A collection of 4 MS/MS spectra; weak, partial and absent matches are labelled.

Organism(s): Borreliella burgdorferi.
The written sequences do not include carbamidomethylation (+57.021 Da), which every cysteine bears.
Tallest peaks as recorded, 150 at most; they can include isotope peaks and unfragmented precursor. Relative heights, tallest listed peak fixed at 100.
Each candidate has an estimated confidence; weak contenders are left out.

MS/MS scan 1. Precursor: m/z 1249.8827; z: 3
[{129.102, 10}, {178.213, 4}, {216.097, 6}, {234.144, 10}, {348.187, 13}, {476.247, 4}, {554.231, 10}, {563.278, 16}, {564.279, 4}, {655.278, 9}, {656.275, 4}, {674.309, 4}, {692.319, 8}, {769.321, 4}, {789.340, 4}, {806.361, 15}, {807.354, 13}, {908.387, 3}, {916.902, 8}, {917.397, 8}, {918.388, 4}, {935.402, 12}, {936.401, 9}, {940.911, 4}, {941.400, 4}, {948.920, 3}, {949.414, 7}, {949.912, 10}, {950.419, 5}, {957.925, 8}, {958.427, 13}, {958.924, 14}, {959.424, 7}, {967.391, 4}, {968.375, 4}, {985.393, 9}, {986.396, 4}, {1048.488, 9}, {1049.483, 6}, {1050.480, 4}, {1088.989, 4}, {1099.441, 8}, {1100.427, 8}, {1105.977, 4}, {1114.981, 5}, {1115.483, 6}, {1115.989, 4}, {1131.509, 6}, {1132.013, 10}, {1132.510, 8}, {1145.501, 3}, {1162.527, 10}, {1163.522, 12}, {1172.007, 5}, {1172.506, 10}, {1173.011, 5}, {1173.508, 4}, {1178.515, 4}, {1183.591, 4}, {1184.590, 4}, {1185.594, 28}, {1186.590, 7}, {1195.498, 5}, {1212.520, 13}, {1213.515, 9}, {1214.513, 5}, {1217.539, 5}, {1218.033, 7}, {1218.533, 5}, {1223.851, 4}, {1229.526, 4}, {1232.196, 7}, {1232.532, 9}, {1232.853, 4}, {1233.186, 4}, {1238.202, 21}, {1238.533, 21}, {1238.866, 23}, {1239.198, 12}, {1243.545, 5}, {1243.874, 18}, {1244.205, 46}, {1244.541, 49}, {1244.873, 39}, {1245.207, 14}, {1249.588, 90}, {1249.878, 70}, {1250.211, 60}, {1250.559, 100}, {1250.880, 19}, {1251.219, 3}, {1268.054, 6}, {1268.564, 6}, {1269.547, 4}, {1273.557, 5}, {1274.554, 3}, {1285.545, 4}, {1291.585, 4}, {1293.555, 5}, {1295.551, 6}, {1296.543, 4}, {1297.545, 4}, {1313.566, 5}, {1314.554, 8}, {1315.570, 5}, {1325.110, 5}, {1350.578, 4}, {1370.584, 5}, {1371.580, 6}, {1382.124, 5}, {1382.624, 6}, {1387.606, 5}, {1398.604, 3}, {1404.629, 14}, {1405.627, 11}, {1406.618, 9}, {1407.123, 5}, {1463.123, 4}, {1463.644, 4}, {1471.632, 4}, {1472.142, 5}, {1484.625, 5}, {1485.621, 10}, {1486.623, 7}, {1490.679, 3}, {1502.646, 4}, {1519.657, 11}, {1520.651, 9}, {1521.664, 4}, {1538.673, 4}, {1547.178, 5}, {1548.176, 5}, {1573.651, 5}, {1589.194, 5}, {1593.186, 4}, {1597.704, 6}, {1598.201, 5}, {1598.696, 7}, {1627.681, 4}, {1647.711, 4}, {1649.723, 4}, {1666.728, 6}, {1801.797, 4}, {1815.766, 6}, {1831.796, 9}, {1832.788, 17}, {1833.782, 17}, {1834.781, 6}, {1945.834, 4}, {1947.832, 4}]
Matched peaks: 234.144: y2 +SK, 348.187: y3 +N, 476.247: y4 +Q, 563.278: y5 +S, 692.319: y6 +E, 806.361: y7 +N, 935.402: y8 +E, 1048.488: y9 +L, 1162.527: y10 +N, 1404.629: y12 +NQ, 1519.657: y13 +N(+0.98), 1832.788: y16 +PSE, 916.902: y16(2+), 1132.013: y20(2+), 1218.033: y22(2+) +GN(+0.98), 1382.124: y25(2+) +NLT, 1547.178: y28(2+) +NSE, 1597.704: y29(2+) +T, 216.097: b2 +NT, 554.231: b5 +SNH, 655.278: b6 +T, 769.321: b7 +N, 985.393: b9 +SE, 1099.441: b10 +N, 1212.520: b11 +L, 1313.566: b12 +T, 1370.584: b13 +G, 1485.621: b14 +N(+0.98), 958.427: b18(2+), 1114.981: b21(2+) +PSE, 1172.506: b22(2+) +N(+0.98), 1229.526: b23(2+) +N, 1293.555: b24(2+) +Q, 1350.578: b25(2+) +N, 1471.632: b27(2+) +LE, 1593.186: b29(2+) +NE, 129.102: y1-H2O, 674.309: y6-H2O, 789.340: y7-NH3, 918.388: y8-NH3, 1145.501: y10-NH3, 1273.557: y11-NH3, 1387.606: y12-NH3, 1502.646: y13-NH3, 1815.766: y16-NH3, 908.387: y16-NH3(2+), 1538.673: y28-NH3(2+), 1589.194: y29-NH3(2+), 967.391: b9-H2O, 968.375: b9-NH3, 1195.498: b11-NH3, 1295.551: b12-H2O, 949.414: b18-H2O(2+), 949.912: b18-NH3(2+), 1105.977: b21-H2O(2+), 1627.681: b30-H2O(2+), 1243.874: precursor-H2O(3+), 1244.205: precursor-NH3(3+), 1249.878: precursor(3+), 564.279: y5+i, 656.275: b6+i, 807.354: y7+i, 917.397: y16(2+)+i, 936.401: y8+i, 950.419: b18-NH3(2+)+i, 958.924: b18(2+)+i, 959.424: b18(2+)+2i, 986.396: b9+i, 1049.483: y9+i, 1050.480: y9+2i, 1100.427: b10+i, 1115.483: b21(2+)+i, 1115.989: b21(2+)+2i, 1132.510: y20(2+)+i, 1163.522: y10+i, 1173.011: b22(2+)+i, 1173.508: b22(2+)+2i, 1213.515: b11+i, 1214.513: b11+2i, 1218.533: y22(2+)+i, 1244.541: precursor-NH3(3+)+i, 1244.873: precursor-NH3(3+)+2i, 1245.207: precursor-NH3(3+)+3i, 1250.211: precursor(3+)+i, 1250.559: precursor(3+)+2i, 1250.880: precursor(3+)+3i, 1274.554: y11-NH3+i, 1296.543: b12-H2O+i, 1297.545: b12-H2O+2i, 1314.554: b12+i, 1315.570: b12+2i, 1371.580: b13+i, 1382.624: y25(2+)+i, 1405.627: y12+i, 1406.618: y12+2i, 1472.142: b27(2+)+i, 1486.623: b14+i, 1520.651: y13+i, 1521.664: y13+2i, 1598.201: y29(2+)+i, 1598.696: y29(2+)+2i, 1833.782: y16+i, 1834.781: y16+2i
Rank 1: NTSNHTNSENLTGN(+0.98)STKNPSEN(+0.98)NQNLENESQNSK - 70%; alternatively NTSNHTNSENLTGNSTKN(+0.98)PSEN(+0.98)NQNLENESQNSK - 15%; alternatively NTSNHTNSENLTGN(+0.98)STKNPSENN(+0.98)QNLENESQNSK - 5%
Positional isomers that this scan does not fully resolve.

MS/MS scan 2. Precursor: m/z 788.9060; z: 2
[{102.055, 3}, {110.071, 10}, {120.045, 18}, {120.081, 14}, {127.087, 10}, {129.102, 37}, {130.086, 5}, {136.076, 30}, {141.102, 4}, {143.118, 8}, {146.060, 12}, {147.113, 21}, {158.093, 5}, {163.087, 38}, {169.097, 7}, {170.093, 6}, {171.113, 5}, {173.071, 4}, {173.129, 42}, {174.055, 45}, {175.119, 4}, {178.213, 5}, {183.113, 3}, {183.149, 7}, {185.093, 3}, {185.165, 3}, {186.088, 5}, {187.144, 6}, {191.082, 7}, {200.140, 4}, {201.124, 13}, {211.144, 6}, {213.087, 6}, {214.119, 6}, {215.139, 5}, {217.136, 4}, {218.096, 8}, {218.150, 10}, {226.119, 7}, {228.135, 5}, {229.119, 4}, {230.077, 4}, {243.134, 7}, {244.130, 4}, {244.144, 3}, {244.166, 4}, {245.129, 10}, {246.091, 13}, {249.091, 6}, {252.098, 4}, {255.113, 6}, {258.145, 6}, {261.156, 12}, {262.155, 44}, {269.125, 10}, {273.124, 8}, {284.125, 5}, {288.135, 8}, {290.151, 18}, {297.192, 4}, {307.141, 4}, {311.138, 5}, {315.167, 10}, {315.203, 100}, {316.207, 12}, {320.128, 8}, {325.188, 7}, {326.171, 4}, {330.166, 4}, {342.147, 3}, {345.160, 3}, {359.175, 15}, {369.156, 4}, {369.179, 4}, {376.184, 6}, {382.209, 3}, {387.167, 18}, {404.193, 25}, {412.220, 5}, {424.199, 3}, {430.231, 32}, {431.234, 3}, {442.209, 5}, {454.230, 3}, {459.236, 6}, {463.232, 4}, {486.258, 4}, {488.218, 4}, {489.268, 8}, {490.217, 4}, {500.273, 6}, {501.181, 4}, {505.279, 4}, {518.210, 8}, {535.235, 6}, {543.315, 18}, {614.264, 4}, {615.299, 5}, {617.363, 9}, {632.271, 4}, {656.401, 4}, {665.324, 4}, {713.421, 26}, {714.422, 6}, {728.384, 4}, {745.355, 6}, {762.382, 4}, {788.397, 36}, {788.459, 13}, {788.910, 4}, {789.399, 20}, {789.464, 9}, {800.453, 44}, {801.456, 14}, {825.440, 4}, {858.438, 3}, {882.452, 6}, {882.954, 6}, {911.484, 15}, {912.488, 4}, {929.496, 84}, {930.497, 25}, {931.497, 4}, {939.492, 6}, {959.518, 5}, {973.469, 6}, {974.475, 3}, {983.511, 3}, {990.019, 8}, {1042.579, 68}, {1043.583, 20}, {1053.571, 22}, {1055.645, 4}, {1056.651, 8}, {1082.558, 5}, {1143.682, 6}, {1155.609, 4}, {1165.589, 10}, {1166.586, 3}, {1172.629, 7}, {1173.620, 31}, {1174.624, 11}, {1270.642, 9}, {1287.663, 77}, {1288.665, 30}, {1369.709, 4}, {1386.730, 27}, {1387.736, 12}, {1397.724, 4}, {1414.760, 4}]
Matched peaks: -
Rank 1: unassigned

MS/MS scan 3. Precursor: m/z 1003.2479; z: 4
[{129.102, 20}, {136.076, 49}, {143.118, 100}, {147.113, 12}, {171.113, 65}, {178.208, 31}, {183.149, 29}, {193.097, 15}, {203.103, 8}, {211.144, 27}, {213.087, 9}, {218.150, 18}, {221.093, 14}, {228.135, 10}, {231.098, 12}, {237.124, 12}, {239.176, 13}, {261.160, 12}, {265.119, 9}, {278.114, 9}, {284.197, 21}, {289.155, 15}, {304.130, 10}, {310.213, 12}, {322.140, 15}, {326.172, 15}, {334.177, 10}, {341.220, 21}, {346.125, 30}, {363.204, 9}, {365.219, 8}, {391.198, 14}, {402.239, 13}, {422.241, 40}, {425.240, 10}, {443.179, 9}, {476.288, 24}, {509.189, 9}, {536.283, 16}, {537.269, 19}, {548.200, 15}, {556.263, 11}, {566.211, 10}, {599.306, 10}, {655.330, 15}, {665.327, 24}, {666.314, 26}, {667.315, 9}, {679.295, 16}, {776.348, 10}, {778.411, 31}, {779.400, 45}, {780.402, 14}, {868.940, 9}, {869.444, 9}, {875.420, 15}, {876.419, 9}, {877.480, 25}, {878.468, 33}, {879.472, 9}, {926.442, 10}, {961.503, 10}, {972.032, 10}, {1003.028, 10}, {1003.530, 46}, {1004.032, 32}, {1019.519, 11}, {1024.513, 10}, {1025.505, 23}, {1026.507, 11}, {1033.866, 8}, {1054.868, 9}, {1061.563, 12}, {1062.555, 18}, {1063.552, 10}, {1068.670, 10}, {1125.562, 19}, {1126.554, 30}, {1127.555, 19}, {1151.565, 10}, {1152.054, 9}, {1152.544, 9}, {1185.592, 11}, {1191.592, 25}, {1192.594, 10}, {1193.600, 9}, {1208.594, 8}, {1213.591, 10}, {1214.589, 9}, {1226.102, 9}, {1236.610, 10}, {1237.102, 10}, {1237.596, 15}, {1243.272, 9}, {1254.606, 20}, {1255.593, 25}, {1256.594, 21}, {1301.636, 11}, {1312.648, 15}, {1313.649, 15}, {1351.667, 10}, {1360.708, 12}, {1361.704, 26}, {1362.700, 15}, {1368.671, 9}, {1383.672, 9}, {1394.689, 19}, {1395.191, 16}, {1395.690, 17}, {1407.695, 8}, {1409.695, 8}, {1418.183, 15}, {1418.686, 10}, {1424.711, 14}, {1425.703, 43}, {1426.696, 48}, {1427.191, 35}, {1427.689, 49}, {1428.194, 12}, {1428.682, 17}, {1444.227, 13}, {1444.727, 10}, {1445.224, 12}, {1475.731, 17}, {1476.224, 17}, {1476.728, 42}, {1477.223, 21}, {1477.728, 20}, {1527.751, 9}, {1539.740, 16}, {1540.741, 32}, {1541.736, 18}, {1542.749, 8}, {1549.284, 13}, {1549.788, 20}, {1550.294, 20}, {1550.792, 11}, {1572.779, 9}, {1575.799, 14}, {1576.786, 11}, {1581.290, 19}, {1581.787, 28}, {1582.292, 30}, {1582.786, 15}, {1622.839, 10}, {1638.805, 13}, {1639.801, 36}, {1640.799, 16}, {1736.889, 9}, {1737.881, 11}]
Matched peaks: 147.113: y1 +K, 218.150: y2 +A, 365.219: y3 +F, 422.241: y4 +G, 537.269: y5 +N(+0.98), 666.314: y6 +E, 779.400: y7 +L, 878.468: y8 +V, 1025.505: y9 +M(+15.99), 1126.554: y10 +T, 1255.593: y11 +E, 1368.671: y12 +L, 1425.703: y13 +G, 1540.741: y14 +D, 1639.801: y15 +V, 1426.696: y27(2+), 1581.290: y30(2+) +PIV, 1638.805: y31(2+) +D, 171.113: b2 +GI, 284.197: b3 +L, 341.220: b4 +G, 129.102: y1-H2O, 961.503: y9-CH4SO, 1062.555: y10-CH4SO, 1191.592: y11-CH4SO, 1351.667: y12-NH3, 1361.704: y13-CH4SO, 1407.695: y13-H2O, 1476.728: y14-CH4SO, 1575.799: y15-CH4SO, 1394.689: y27-CH4SO(2+), 1418.183: y27-NH3(2+), 1549.284: y30-CH4SO(2+), 1572.779: y30-NH3(2+), 1312.648: b26-H2O(2+), 143.118: a2, 183.149: PI-CO internal, 193.097: GY-CO internal, 203.103: TE-CO internal, 211.144: PI internal, 213.087: DP internal, 221.093: GY internal, 231.098: TE internal, 237.124: YT-CO internal, 265.119: YT internal, 304.130: GYT-H2O internal, 310.213: PIV internal, 322.140: GYT internal, 326.172: DPI internal, 334.177: LGY internal, 346.125: TED internal, 425.240: DPIV internal, 443.179: TEDP internal, 509.189: YTED internal, 599.306: PIVSSD internal, 136.076: imm Y, 667.315: y6+i, 780.402: y7+i, 879.472: y8+i, 1026.507: y9+i, 1063.552: y10-CH4SO+i, 1127.555: y10+i, 1192.594: y11-CH4SO+i, 1193.600: y11-CH4SO+2i, 1256.594: y11+i, 1362.700: y13-CH4SO+i, 1395.191: y27-CH4SO(2+)+i, 1395.690: y27-CH4SO(2+)+2i, 1418.686: y27-NH3(2+)+i, 1427.191: y27(2+)+i, 1427.689: y27(2+)+2i, 1428.194: y27(2+)+3i, 1477.728: y14-CH4SO+i, 1541.736: y14+i, 1542.749: y14+2i, 1549.788: y30-CH4SO(2+)+i, 1550.294: y30-CH4SO(2+)+2i, 1550.792: y30-CH4SO(2+)+3i, 1576.786: y15-CH4SO+i, 1581.787: y30(2+)+i, 1582.292: y30(2+)+2i, 1582.786: y30(2+)+3i, 1640.799: y15+i
Rank 1: GILGYTEDPIVSSDIKGNSHSSIVDGLETM(+15.99)VLEN(+0.98)GFAK - 80%; alternatively GILGYTEDPIVSSDIKGN(+0.98)SHSSIVDGLETM(+15.99)VLENGFAK - 10%
Positional isomers that this scan does not fully resolve.

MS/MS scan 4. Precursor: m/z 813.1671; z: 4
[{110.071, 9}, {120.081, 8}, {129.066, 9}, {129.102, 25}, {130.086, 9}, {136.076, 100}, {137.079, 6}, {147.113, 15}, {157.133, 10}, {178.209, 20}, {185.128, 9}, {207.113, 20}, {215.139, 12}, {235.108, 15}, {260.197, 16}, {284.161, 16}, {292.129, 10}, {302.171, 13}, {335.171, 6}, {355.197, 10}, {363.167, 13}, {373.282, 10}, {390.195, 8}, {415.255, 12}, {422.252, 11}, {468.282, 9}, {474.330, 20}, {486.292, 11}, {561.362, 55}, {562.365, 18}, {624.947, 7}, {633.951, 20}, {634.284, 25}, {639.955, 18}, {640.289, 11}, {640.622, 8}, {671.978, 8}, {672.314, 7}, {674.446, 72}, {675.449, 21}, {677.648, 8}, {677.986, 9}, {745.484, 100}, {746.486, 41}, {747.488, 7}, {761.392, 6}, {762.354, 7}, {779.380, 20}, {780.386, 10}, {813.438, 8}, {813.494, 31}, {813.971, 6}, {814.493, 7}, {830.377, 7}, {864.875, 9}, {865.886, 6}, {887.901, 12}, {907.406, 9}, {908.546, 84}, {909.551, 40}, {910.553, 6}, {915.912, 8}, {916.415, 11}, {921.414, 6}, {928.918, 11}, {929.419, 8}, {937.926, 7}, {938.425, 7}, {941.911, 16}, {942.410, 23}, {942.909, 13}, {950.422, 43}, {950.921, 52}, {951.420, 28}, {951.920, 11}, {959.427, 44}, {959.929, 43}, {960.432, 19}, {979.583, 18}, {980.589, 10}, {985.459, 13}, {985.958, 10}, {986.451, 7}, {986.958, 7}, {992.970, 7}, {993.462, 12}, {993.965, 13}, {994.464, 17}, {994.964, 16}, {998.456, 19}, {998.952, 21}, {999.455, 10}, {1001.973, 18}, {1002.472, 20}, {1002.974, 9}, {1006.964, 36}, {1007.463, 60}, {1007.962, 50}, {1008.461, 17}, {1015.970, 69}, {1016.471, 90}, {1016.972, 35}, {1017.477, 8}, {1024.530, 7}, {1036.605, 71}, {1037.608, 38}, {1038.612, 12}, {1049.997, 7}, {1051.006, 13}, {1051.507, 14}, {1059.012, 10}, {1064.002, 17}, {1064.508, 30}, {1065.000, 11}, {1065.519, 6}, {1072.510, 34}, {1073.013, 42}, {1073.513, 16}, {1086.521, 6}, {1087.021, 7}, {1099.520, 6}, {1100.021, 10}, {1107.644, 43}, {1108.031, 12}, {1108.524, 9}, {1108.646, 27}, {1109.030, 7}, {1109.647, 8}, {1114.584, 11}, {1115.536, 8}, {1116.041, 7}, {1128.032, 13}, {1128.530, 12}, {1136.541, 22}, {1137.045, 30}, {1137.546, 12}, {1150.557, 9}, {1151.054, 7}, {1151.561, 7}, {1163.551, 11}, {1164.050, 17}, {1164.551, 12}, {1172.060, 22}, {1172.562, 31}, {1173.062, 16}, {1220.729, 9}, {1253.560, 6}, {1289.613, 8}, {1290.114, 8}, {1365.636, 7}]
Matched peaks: -
Rank 1: no reliable match